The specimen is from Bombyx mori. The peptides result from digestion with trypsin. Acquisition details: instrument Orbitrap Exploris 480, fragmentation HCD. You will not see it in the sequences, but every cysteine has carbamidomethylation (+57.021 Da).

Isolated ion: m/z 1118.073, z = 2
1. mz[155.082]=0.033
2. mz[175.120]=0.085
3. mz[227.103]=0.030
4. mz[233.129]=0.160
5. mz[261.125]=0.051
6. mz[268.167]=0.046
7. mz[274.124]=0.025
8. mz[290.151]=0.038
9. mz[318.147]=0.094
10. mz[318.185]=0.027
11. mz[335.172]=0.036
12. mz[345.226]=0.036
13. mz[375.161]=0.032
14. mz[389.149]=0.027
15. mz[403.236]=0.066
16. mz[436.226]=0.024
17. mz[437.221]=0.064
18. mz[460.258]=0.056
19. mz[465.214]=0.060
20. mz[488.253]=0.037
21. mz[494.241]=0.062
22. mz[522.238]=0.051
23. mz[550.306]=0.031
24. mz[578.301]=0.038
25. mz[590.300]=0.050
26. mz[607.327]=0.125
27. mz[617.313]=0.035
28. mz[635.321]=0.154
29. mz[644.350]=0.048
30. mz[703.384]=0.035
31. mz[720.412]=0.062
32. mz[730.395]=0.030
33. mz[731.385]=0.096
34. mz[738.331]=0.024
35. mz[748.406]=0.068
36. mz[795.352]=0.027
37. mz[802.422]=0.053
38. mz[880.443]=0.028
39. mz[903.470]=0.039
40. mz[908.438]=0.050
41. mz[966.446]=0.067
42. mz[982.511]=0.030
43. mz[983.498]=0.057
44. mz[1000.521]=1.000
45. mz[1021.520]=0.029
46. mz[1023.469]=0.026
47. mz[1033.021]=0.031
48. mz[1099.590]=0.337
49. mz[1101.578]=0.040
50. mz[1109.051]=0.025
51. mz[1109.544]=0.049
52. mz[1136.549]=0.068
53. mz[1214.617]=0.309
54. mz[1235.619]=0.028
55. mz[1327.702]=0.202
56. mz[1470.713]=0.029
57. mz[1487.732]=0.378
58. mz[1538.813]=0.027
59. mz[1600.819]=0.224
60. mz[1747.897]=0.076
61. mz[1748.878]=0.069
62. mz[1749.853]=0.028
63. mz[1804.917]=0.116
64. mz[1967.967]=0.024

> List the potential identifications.
LGPYGFLCLDVPTASGNQGLR [90%]

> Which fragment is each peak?
y1	175.12
y3	345.23
y6	644.35
y7	731.39
y8	802.42
y9	903.47
y10	1000.52
y11	1099.59
y12	1214.62
y13	1327.70
y14	1487.73
y15	1600.82
y16	1747.90
y17	1804.92
y18	1967.97
y19²⁺	1033.02
b3	268.17
b5	488.25
b6	635.32
b7	748.41
b8	908.44
b9	1021.52
b10	1136.55
b11	1235.62
y10-H2O	982.51
y10-NH3	983.50
y14-NH3	1470.71
b6-H2O	617.31
b7-H2O	730.40
a5	460.26
a6	607.33
a7	720.41
a8	880.44
int. GP	155.08
int. PY-CO	233.13
int. PY	261.13
int. LC	274.12
int. GPY	318.15
int. GFL	318.19
int. CLD	389.15
int. PYGF	465.21
int. PYGFL	578.30
int. PYGFLC	738.33

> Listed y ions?
y1, y3, y6, y7, y8, y9, y10, y11, y12, y13, y14, y15, y16, y17, y18 and y19.